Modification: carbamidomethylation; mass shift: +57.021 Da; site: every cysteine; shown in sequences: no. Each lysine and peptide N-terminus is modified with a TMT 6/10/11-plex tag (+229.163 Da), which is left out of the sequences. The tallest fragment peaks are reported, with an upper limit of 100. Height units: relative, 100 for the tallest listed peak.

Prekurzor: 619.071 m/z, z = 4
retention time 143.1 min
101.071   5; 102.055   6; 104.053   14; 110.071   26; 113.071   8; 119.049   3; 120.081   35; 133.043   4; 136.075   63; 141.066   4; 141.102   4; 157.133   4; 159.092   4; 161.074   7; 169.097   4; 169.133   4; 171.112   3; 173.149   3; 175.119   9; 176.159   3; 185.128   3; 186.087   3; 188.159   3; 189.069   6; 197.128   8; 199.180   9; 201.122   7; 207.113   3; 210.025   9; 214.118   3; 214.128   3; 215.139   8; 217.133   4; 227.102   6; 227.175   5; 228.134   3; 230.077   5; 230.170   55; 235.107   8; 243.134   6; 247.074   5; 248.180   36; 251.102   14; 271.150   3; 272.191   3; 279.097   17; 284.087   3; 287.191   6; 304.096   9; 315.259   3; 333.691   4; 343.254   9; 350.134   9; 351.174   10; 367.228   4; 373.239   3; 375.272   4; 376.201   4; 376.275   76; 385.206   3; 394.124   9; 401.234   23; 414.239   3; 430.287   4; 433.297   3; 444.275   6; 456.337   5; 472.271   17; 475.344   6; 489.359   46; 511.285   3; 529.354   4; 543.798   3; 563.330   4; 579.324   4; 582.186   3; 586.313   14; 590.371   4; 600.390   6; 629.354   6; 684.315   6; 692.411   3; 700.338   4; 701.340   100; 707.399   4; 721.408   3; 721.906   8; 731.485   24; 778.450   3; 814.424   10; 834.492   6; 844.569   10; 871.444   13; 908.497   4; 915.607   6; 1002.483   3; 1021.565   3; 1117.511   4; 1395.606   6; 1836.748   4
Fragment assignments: 701.340 is b(5), 376.275 is y(1), 136.075 is Imm-Y, 230.170 is intact tag, 489.359 is y(2), 731.485 is y(4), 401.234 is b(2), 279.097 is int. DY, 472.271 is b(3), 104.053 is Imm-M, 586.313 is b(4), 251.102 is int. DY-CO, 871.444 is b(7), 844.569 is y(5), 814.424 is b(6), 304.096 is int. GMD, 394.124 is int. DYD, 199.180 is int. LL-CO, 350.134 is int. DYA, 215.139 is int. LE-CO, 235.107 is int. YA, 161.074 is int. GM-CO, 1395.606 is b(11), 102.055 is Imm-E, 243.134 is int. LE, 189.069 is int. GM, 287.191 is b(1), 600.390 is y(3)-H2O, 915.607 is y(6), 684.315 is b(5)-NH3, 444.275 is a(3), 227.175 is int. LL, 247.074 is int. MD, 230.077 is int. ND, 1117.511 is b(9), 157.133 is int. AL-CO, 186.087 is int. NA, 207.113 is int. YA-CO, 171.112 is int. IG, 1002.483 is b(8), 373.239 is a(2), 185.128 is int. AL
Plausible peptides:
#1 GNANDIGMDYDYALLELK: firm, 99%
Chemical formula: C104[13C]8H175N23[15N]2O35S; Cleavages seen: 15 of 17; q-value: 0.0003; Source protein: Serine protease 23 (Prss23, Q9D6X6); Residues: 235-252; Order not shown by the fragments: Y10-D11, L15-E16

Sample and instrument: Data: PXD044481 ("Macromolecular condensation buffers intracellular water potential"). Sample species: Mus musculus. Recorded for this sample: material: primary lung fibroblasts; tmt channels: control, hypoosmotic, hyperosmotic, low temperature, high temperature (duplicates) mixed in one run. Proteins were cut into peptides with trypsin. The instrument was Q Exactive, and the fragmentation method was HCD.